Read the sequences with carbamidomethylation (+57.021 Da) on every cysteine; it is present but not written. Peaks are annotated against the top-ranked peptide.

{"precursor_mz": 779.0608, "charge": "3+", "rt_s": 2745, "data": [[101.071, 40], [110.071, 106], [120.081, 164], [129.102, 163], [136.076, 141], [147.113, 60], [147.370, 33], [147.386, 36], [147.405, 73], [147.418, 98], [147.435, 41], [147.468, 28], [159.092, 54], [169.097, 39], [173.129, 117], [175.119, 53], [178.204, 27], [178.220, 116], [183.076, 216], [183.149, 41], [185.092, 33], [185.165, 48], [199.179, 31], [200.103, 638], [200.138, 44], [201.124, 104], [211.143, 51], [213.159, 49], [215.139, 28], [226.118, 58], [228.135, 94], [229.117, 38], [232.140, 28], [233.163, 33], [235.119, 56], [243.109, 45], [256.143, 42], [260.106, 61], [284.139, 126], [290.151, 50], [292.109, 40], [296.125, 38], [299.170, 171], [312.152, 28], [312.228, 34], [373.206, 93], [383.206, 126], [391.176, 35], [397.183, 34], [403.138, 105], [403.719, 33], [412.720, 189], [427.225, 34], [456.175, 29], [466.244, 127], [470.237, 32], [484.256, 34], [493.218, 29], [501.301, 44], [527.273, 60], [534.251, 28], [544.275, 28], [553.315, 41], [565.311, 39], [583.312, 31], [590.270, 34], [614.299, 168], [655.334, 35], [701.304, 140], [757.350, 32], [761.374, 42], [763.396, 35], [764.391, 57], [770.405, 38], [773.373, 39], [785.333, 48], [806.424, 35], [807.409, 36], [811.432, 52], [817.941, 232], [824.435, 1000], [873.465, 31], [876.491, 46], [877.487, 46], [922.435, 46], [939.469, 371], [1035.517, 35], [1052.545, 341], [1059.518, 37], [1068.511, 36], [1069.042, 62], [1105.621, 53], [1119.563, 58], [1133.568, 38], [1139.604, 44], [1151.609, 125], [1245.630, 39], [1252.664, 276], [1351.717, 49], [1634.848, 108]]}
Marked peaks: y1 175.119 | y2 232.140 | y4 470.237 | y5 527.273 | y6 614.299 | y8 824.435 | y8++ 412.720 | y9 939.469 | y10 1052.545 | y11 1151.609 | y12 1252.664 | y13 1351.717 | y15 1634.848 | y15++ 817.941 | b2 200.103 | b3 299.170 | b7 701.304 | y8-H2O 806.424 | y8-NH3 807.409 | y8-H2O++ 403.719 | y9-NH3 922.435 | y10-NH3 1035.517 | y16-NH3++ 873.465 | y20-H2O++ 1059.518 | b2-NH3 183.076 | prec-NH3+++ 773.373 | VT-CO internal 173.129 | PL-CO internal 183.149 | VL-CO internal 185.165 | QV-CO internal 200.138 | VT internal 201.124 | PL internal 211.143 | VL internal 213.159 | QP internal 226.118 | QV internal 228.135 | LD internal 229.117 | GGQ internal 243.109 | PW-CO internal 256.143 | VC internal 260.106 | PW internal 284.139 | PWV internal 383.206 | CGGQ internal 403.138 | PWVT internal 484.256 | Q immonium 101.071 | H immonium 110.071 | W immonium 159.092
Candidate peptides:
1. AQVCGGQPWVTVLDPLSGHTGR, probability 99%
Formula: C101H159N31O31S
Calculated monoisotopic mass: 2334.1539 Da
Error: +2.9 ppm
Explained intensity: 68%
Neutral mass: 2334.161 Da
Order taken from the database: A1-Q2, C4-Q7, P8-W9, P15-L16, H19-T20

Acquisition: Instrument: Orbitrap Fusion ETD, HCD. The peptides are synthetic standards.